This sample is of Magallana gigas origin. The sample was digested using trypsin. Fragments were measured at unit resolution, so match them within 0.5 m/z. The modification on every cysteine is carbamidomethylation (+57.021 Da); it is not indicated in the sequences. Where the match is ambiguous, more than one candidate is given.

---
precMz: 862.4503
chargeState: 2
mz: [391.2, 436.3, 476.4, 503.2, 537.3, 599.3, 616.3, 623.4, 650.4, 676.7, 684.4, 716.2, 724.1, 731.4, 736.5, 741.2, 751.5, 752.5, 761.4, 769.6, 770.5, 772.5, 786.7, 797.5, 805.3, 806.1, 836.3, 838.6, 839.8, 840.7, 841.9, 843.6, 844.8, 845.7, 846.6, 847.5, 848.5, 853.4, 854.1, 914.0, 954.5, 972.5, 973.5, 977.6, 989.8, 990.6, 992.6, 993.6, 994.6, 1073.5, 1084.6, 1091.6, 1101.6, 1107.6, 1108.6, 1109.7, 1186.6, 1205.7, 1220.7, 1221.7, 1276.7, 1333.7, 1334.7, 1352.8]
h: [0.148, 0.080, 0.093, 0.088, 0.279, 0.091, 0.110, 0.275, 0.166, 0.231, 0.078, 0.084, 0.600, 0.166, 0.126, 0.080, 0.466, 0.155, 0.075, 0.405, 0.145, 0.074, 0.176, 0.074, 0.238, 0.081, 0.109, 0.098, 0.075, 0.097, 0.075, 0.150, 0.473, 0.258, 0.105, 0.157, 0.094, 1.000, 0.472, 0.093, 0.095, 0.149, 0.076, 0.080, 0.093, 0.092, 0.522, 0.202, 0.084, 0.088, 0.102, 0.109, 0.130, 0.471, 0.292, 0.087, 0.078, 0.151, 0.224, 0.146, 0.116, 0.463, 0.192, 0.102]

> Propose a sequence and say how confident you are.
1) NYIGANNIQIFTDIK (confidence 99%)

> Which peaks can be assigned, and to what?
p-H2O++ = 853.4; y_13++ = 724.1; y_12+ = 1333.7; y_5+ = 623.4; y_12+ M+1 = 1334.7; y_7-NH3+ = 847.5; y_10+ = 1205.7; b_3+ = 391.2; b_10+ = 1101.6; y_6+ = 736.5; y_11+ = 1276.7; b_6-NH3+ = 616.3; y_9+ = 1091.6; b_10-NH3+ = 1084.6; y_7-NH3+ M+1 = 848.5; y_4+ = 476.4; y_9-H2O+ or a_10+ = 1073.5; y_8+ = 977.6

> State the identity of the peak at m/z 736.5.
The identity of the m/z 736.5 peak is y_6+: the last 6 residues (IFTDIK), charge 1+.

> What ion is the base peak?
m/z 853.4 is assigned as p-H2O++, that is, the whole peptide after loss of water.